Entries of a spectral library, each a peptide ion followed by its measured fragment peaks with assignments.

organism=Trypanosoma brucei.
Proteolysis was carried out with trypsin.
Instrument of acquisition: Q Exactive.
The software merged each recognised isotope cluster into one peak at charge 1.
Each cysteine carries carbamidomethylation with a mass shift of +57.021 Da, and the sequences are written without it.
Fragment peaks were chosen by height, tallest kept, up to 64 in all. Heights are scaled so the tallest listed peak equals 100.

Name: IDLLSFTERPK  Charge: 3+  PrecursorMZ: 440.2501
[864.458, 100] y7
[201.124, 55] a2
[229.119, 42] b2
[630.357, 39] y5
[777.426, 36] y6
[120.081, 34] Imm-F
[977.542, 29] y8
[199.181, 20] int LL-CO
[207.113, 11] int SF-CO
[183.113, 11]
[529.310, 11] y4
[342.204, 9] b3
[846.438, 9]
[1205.652, 9] y10
[621.303, 8]
[227.176, 8] int LL
[129.103, 7] y1-H2O
[271.948, 7]
[244.165, 6] y2
[736.363, 6]
[229.937, 6]
[400.268, 5] y3
[1090.629, 5] y9
[846.450, 5] y7-H2O
[136.076, 5]
[175.119, 5]
[306.207, 5]
[157.134, 4]
[235.107, 4] int SF
[102.055, 4] Imm-E
[147.113, 4] y1
[411.224, 3]
[233.166, 3]
[173.128, 3]
[305.935, 3]
[187.144, 3]
[502.263, 3]
[438.236, 3]
[759.417, 2] y6-H2O
[296.196, 2]
[664.351, 2]
[429.236, 2] int DLLS
[110.072, 2]
[130.086, 2] y1-NH3
[347.512, 2]
[314.206, 2] a3
[428.249, 2]
[159.092, 2]
[421.833, 2]
[197.128, 2]
[545.337, 2]
[141.102, 2]
[387.199, 2] int TER
[554.297, 2]
[226.154, 2] y2-H2O
[328.169, 2]
[234.145, 2]
[520.323, 2]
[324.191, 2] b3-H2O
[315.682, 1] y5(2+)
[458.250, 1]
[156.102, 1]
[213.086, 1]
[959.536, 1] y8-H2O
How sure: near certain

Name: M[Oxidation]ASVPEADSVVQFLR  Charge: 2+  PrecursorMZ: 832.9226
[1260.661, 100] y11
[219.080, 34] b2
[288.102, 24] b3-H2O
[387.170, 13] b4-H2O
[191.085, 13] a2
[848.501, 8] y7
[1069.486, 8]
[306.112, 7] b3
[175.119, 7] y1
[120.081, 6] Imm-F
[1034.567, 6] y9
[129.103, 6]
[110.072, 5]
[228.134, 4] int VQ
[159.092, 4]
[155.082, 4] b2-CH4SO
[136.076, 4]
[963.517, 4] y8
[377.185, 4]
[887.450, 4]
[1359.720, 3] y12
[359.177, 3]
[201.124, 3]
[687.385, 3]
[199.180, 3]
[101.072, 3] Imm-Q
[384.204, 3]
[227.103, 3] int PE
[147.113, 3]
[127.087, 3]
[173.128, 3]
[1163.593, 3] y10
[1446.744, 2] y13
[183.113, 2]
[133.061, 2]
[934.518, 2]
[298.140, 2] int PEA
[102.055, 2] Imm-E
[263.139, 2]
[187.072, 2] int AD
[585.835, 2]
[215.140, 2]
[983.546, 2]
[227.175, 2]
[1015.510, 2]
[1263.636, 2]
[197.129, 2] int VP
[413.166, 2] int PEAD
[224.104, 2]
[130.086, 2]
[231.097, 2]
[662.393, 2] y5
[288.204, 2] y2
[563.330, 2] y4
[1035.553, 2]
[229.118, 2]
[278.117, 2] a3
[157.134, 1]
[758.416, 1]
[1243.629, 1] y11-NH3
[756.396, 1]
[1033.596, 1]
[185.129, 1]
[517.292, 1]
How sure: near certain

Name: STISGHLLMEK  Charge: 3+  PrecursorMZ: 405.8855
[116.071, 100]
[187.144, 91]
[914.477, 88] y8
[130.065, 72]
[175.119, 64]
[129.103, 61] y1-H2O
[136.076, 59]
[147.113, 57] y1
[110.072, 55] Imm-H
[157.134, 53]
[161.092, 49] a2
[120.081, 48]
[625.317, 48]
[159.092, 46]
[533.284, 46]
[143.082, 45]
[710.384, 43]
[173.129, 42]
[130.086, 41] y1-NH3
[623.354, 38]
[696.356, 37]
[508.287, 34]
[633.364, 34] y5
[189.087, 34] b2
[770.424, 31] y6
[322.188, 31]
[597.280, 30]
[216.123, 27]
[827.442, 27] y7
[698.328, 24]
[185.129, 24]
[282.120, 23] int SGH
[395.205, 22] int ISGH
[102.055, 21] Imm-E
[520.281, 20] y4
[246.155, 20]
[634.326, 20]
[357.188, 20]
[170.060, 18]
[617.253, 16]
[201.124, 16]
[276.156, 16] y2
[258.145, 16] y2-H2O
[197.129, 16]
[695.322, 16]
[149.023, 15]
[158.092, 15]
[611.298, 15]
[133.086, 15]
[215.139, 15]
[624.279, 14]
[199.181, 14]
[195.088, 13]
[142.123, 13]
[113.060, 13]
[595.340, 12]
[169.134, 12]
[423.235, 12]
[514.288, 12] y9(2+)
[187.108, 11]
[375.222, 11]
[560.278, 11]
[494.283, 11]
[639.326, 11]
How sure: near certain